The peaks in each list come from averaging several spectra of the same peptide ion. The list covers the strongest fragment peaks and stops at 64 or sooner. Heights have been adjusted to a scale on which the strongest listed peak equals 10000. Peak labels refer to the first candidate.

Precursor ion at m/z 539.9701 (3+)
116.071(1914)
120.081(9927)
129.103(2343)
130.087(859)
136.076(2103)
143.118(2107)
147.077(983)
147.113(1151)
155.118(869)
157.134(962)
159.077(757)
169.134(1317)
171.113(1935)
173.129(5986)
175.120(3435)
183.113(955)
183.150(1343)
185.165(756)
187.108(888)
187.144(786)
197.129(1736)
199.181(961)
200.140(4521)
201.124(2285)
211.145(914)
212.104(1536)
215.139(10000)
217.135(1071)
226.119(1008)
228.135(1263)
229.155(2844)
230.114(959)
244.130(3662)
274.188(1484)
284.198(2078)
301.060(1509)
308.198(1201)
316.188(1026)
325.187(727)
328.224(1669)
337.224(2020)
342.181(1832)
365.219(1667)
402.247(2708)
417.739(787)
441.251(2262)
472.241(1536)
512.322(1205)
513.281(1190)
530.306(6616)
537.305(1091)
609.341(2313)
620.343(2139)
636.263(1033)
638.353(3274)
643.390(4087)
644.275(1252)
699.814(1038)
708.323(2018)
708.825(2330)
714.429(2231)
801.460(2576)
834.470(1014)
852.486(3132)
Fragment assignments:
  120.081 F immonium
  530.306 y4
  643.390 y5
  175.120 y1
  402.247 y3
  801.460 y7
  441.251 internal ALQQ
  714.429 y6
  143.118 a2
  284.198 b3
  171.113 b2
  328.224 internal IIT
  274.188 y2
  513.281 y4-NH3
Proposed sequence: IGIITN(deam)GFSALQQVR (99%)
Intensity explained: 33%; Protein: Pyrimidine 5'-nucleotidase YjjG (yjjG, P0A8Y1); Position in protein: 113-127; Protein's organism: Escherichia coli; Stretches of unproven order: I1-G2, I4-F8

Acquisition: Sample origin: Escherichia coli. MS/MS fragmentation: HCD.